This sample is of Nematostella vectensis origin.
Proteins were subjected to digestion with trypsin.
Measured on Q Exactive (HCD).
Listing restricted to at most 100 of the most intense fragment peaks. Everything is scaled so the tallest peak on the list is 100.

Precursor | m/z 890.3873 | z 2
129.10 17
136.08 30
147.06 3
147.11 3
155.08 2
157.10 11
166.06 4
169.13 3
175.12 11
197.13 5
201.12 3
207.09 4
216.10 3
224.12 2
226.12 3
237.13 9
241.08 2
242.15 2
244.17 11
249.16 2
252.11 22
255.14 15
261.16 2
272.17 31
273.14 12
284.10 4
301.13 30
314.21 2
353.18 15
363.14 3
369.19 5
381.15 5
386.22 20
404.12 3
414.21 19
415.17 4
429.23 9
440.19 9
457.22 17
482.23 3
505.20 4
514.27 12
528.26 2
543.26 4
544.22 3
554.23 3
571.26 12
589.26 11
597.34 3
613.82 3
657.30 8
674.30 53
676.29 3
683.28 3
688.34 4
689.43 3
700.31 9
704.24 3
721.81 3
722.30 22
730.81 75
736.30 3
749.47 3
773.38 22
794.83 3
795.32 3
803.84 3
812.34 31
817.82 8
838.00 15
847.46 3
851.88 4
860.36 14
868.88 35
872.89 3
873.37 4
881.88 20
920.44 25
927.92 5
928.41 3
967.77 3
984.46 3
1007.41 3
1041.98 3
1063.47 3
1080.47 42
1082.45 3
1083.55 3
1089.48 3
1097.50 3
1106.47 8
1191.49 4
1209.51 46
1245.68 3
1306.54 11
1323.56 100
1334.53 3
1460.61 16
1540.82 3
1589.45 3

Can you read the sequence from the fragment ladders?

Neutral mass 1778.760 Da (precursor m/z 890.3873, 2+).

y series from the C-terminal end, starting value H2O + H+ (19.018):
y1 175.12: +156.10 = R
y2 272.17: +97.05 = P
y3 386.22: +114.05 = N
y4 514.27: +128.05 = Q
y5 674.30: +160.03 = C(+57.02)
y6 773.38: +99.08 = V
y7 920.44: +147.06 = F
y8 1080.47: +160.03 = C(+57.02)
y9 1209.51: +129.04 = E
y10 1323.56: +114.05 = N
y11 1460.61: +137.05 = H
From the last y ion up to MH+: 319.16 = a gap that could be R + Y

Here is the b series, read from the N-terminus and starting from a proton (1.007):
b(n) 157.10: +156.09 = a gap that could be R, or G + V
b(n) 457.22: +300.12 = a gap that could be H + Y, or N + W
b(n) 571.26: +114.04 = N
b(n) 700.31: +129.05 = E
b(n) 1007.41: +307.10 = a gap that could be C(+57.02) + F
b(n) 1106.47: +99.06 = V

The complement of y 1460.61 lies 163.06 from b 157.10: Y

These steps get as far as <156.09>YHNEC[+57.0215]FVC[+57.0215]QNPR, leaving the gaps open.

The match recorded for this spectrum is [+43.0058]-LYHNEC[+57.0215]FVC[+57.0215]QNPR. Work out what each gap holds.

156.09 = [+43.0058]-L (calculated 156.090)
Its calculated mass is 1778.762 Da, and the precursor gives 1778.760.

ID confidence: 90%
Annotated peaks: 175.12 [y1] | 272.17 [y2] | 386.22 [y3] | 514.27 [y4] | 674.30 [y5] | 773.38 [y6] | 920.44 [y7] | 1080.47 [y8] | 1209.51 [y9] | 1323.56 [y10] | 1460.61 [y11] | 730.81 [y11++] | 812.34 [y12++] | 157.10 [b1] | 457.22 [b3] | 571.26 [b4] | 700.31 [b5] | 1007.41 [b7] | 1106.47 [b8] | 255.14 [y2-NH3] | 369.19 [y3-NH3] | 1191.49 [y9-H2O] | 1306.54 [y10-NH3] | 721.81 [y11-H2O++] | 722.30 [y11-NH3++] | 803.84 [y12-NH3++] | 554.23 [b4-NH3] | 683.28 [b5-NH3] | 794.83 [b12-NH3++] | 129.10 [a1] | 429.23 [a3] | 543.26 [a4] | 881.88 [precursor-NH3++] | 224.12 [int HN-CO] | 252.11 [int HN] | 273.14 [int YH-CO] | 301.13 [int YH] | 363.14 [int HNE-H2O] | 381.15 [int HNE] | 404.12 [int NEC[+57.0215]] | 415.17 [int YHN] | 544.22 [int YHNE] | 136.08 [imm(Y)]